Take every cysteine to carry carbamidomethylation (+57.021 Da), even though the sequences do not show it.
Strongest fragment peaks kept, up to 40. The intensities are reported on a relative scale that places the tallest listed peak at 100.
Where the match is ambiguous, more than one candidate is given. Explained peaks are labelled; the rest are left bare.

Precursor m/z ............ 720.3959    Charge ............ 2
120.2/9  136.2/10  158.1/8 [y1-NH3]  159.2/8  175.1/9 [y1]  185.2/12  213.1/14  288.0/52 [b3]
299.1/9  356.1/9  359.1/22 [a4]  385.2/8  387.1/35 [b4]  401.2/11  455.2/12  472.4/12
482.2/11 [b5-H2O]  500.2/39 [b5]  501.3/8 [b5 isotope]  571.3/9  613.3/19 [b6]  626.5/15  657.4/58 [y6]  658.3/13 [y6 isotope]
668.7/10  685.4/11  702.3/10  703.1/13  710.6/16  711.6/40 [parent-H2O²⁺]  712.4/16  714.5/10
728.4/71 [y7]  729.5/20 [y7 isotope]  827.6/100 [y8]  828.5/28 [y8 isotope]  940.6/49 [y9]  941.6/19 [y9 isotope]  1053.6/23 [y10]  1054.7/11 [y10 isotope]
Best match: DGDVLIVAPNASIR [98%]
PTMs: none
Elemental formula: C62H106N18O21
Calculated mass: 1438.7780 Da
Intensity explained: 74%
Residues whose order the peaks leave open: D1-D3, P9-I13

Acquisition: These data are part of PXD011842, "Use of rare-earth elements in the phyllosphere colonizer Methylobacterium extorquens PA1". Taxon: Methylorubrum extorquens PA1. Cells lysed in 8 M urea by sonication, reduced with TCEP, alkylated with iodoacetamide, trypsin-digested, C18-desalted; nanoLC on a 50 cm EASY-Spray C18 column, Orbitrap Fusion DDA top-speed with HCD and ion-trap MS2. Conditions of this sample: strain: PA1; material: bacterial cells; setting: in planta (Arabidopsis thaliana phyllosphere). The digesting enzyme was trypsin. Note that the data were acquired on Orbitrap Fusion with HCD fragmentation. The fragment scans are low resolution (about ±0.5 m/z).